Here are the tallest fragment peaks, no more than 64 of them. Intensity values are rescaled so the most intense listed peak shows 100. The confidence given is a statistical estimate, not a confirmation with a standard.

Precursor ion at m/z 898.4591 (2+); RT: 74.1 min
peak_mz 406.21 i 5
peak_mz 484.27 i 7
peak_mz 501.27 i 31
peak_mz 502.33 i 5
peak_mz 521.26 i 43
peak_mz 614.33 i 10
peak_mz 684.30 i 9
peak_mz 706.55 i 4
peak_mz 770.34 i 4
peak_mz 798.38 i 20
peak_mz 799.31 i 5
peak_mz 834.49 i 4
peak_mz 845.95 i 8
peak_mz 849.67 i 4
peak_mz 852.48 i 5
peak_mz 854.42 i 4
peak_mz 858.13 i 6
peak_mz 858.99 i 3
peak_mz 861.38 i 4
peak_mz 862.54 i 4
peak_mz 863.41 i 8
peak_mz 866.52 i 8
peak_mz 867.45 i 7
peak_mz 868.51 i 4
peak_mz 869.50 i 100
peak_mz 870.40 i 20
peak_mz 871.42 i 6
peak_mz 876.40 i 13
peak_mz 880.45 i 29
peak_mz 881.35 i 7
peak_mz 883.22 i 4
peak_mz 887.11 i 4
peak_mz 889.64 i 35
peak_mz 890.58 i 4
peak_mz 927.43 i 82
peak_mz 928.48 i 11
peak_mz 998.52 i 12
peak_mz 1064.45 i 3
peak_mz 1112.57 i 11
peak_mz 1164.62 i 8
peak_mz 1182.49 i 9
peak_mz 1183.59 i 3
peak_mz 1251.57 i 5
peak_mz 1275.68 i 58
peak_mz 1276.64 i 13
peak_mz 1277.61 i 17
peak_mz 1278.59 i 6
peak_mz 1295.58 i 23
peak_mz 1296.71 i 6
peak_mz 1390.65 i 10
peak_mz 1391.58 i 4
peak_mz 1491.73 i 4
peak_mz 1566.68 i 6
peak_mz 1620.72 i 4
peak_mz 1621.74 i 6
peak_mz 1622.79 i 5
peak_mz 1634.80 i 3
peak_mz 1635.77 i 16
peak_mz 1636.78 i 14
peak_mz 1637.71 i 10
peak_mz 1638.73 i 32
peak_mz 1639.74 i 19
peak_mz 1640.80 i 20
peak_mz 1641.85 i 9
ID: [+304.2071]-TDYNEPGTIPSAAR (99%)
Mods: a TMTpro tag on the N-terminus; Calculated monoisotopic mass: 1794.9073 Da; Precursor error: -2.0 ppm; Share of listed intensity explained: 68%; Bond coverage: 8 of 13; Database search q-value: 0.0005; Protein: Msx2-interacting protein (SPEN, Q96T58); Neutral mass: 1794.904 Da
Peak labels: y5 at 501.27, y6 at 614.33, y9 at 869.50, y10 at 998.52, y11 at 1112.57, y12 at 1275.68, y13 at 1390.65, b1 at 406.21, b2 at 521.26, b3 at 684.30, b4 at 798.38, b5 at 927.43, b8 at 1182.49, b9 at 1295.58, b13 at 1621.74, y5-NH3 at 484.27, y9-NH3 at 852.48, b7-NH3 at 1064.45, b8-H2O at 1164.62, b9-H2O at 1277.61, a4 at 770.34, precursor-H2O++ at 889.64, y5 13C at 502.33, b4 13C at 799.31, y9 13C at 870.40, b5 13C at 928.48, b8 13C at 1183.59, y12 13C at 1276.64, b9 13C at 1296.71, y13 13C at 1391.58, b13 13C at 1622.79

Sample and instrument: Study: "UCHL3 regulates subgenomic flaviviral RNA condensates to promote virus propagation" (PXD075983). Organism of origin: Homo sapiens. Recorded for this sample: strain: HEK293; material: streptavidin pulldown of cell lysate; extract: biotinylated proteins (BASU proximity labelling, streptavidin enrichment); mixed conditions: ZIKV sfRNA-BoxB or control RNA motif, Zika virus or mock infection. The enzyme used for digestion was trypsin. Instrument used: Q Exactive HF. Fragmentation used: CID. Low-resolution MS/MS; allow 0.5 m/z on fragment masses.